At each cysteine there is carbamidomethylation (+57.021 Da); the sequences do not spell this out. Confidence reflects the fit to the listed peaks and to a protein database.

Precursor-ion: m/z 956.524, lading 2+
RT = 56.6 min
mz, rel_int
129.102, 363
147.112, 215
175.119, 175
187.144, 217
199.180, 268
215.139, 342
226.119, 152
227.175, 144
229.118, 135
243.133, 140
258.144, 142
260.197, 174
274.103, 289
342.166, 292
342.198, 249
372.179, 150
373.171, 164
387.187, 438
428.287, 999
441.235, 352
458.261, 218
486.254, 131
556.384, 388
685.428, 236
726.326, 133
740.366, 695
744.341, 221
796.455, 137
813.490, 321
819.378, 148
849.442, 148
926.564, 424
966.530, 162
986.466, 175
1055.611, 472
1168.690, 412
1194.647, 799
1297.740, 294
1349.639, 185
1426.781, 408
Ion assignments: {"147.112": "y1", "260.197": "y2", "428.287": "y4", "556.384": "y5", "685.428": "y6", "813.490": "y7", "926.564": "y8", "1055.611": "y9", "1168.690": "y10", "1297.740": "y11", "1426.781": "y12", "849.442": "y15²⁺", "215.139": "b2", "387.187": "b4", "486.254": "b5", "744.341": "b7", "986.466": "b9", "129.102": "y1-H2O", "796.455": "y7-NH3", "726.326": "b7-H2O", "187.144": "a2", "458.261": "a5", "229.118": "internal-VE", "243.133": "internal-EL", "258.144": "internal-EK", "274.103": "internal-TGD", "372.179": "internal-EEL", "373.171": "internal-TGDV"}
Ranked matches:
  LTGDVEELEIQEKPALK [good]
Chemical formula: C84H142N20O30
Calculated mass: 1911.0201 Da
Matched intensity: 69%
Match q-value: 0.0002
Protein's organism: Homo sapiens
Neutral mass: 1911.033 Da
Order not fixed by the main ion series: L1-T2, G3-D4, P14-A15

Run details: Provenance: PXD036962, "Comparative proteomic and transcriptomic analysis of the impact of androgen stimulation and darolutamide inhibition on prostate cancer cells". Sample species: Homo sapiens. Recorded for this sample: strain: VCaP; material: prostate cancer cell line. The peptides come from proteins digested with trypsin. The fragmentation method was HCD, and the measurements were made on Q Exactive Plus.